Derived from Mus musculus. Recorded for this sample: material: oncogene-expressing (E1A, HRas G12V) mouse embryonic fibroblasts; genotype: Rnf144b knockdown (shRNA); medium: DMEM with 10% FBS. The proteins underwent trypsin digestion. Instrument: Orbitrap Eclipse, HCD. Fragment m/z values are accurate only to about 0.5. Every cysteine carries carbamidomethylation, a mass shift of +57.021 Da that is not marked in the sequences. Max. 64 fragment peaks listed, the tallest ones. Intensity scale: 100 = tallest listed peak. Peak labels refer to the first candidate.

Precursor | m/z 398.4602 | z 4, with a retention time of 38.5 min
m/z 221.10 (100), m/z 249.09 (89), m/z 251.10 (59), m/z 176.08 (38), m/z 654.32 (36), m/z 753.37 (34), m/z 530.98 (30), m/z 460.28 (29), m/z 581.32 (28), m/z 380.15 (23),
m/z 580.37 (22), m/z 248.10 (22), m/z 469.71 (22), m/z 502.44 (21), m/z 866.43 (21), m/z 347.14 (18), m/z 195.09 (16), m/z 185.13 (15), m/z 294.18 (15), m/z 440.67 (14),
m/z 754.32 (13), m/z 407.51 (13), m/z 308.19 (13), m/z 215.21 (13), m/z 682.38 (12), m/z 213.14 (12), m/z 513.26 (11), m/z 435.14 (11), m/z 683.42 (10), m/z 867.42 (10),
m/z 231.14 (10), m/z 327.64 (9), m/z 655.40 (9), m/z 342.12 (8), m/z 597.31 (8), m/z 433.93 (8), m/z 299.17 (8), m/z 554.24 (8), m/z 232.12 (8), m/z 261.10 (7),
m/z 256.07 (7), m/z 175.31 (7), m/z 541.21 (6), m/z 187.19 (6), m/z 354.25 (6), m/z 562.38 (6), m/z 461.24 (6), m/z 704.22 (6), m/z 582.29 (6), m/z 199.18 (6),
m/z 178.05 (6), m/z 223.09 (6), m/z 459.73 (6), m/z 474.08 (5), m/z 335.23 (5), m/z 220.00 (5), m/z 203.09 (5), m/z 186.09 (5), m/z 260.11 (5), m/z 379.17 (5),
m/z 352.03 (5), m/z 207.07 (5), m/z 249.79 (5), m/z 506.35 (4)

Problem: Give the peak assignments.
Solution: {"y3": 347.14, "y4": 460.28, "y5": 597.31, "y5^2+": 299.17, "y6": 654.32, "y6^2+": 327.64, "y7": 753.37, "y8": 866.43, "y9^2+": 502.44, "y10^2+": 530.98, "y11^2+": 580.37, "y12^3+": 440.67, "b2": 185.13, "b5-18": 513.26, "b9^2+ or y13^3+": 469.71, "y4 isotope": 461.24, "y6 isotope": 655.40, "y7 isotope": 754.32, "y8 isotope": 867.42}

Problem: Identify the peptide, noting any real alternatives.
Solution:
1. AISCVGHLVGHLGDR (prob. 99%)

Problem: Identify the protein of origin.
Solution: Cullin-associated NEDD8-dissociated protein 2 (Cand2, Q6ZQ73), residues 590 to 604.

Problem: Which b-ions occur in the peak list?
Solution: b2.

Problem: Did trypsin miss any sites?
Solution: The peptide contains none.

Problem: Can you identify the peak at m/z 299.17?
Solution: The m/z 299.17 peak is y5^2+, meaning the last 5 residues (HLGDR), charge 2+.